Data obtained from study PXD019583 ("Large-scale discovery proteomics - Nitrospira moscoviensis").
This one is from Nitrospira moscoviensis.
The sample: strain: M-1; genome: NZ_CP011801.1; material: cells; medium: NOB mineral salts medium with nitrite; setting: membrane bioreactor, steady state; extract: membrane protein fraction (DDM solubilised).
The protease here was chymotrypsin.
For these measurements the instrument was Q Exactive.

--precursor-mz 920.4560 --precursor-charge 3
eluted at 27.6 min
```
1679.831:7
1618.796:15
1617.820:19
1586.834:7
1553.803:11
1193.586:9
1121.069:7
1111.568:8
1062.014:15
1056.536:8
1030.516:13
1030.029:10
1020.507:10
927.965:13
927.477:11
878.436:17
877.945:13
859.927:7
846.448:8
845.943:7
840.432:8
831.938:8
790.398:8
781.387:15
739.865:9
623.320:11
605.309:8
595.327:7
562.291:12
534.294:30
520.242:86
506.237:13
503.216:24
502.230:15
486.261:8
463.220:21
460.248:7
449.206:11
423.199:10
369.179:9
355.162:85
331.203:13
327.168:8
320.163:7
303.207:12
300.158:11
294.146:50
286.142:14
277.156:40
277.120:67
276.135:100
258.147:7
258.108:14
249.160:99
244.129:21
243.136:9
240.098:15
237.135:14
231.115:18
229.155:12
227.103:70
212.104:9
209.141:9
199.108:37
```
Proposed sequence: YLEGVPNVQRM[+15.9949]NTVHVGETVPEQF 90%
Formula: C121H187N33O39S
Monoisotopic mass: 2758.3385 Da
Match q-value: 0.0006
Organism: Nitrospira moscoviensis
Precursor neutral mass: 2758.346 Da
Stretches of unproven order: Y1-L2, E3-G4, P6-V14, G17-E18, T19-V20, P21-E22, Q23-F24
Assigned peaks:
276.135 y(2)-H2O
249.160 a(2)
520.242 y(4)
355.162 int(PEQ)
277.120 y(2)-NH3
294.146 y(2)
277.156 b(2)
534.294 a(5)
503.216 y(4)-NH3
463.220 b(4)
1617.820 b(14)
1062.014 b(19)-H2O(2+)
502.230 y(4)-H2O
286.142 int(EGV)
877.945 b(15)(2+)
562.291 b(5)
300.158 int(LEG)
927.477 b(16)(2+)
423.199 int(HVGE)
1020.507 b(18)(2+)
1111.568 b(20)-H2O(2+)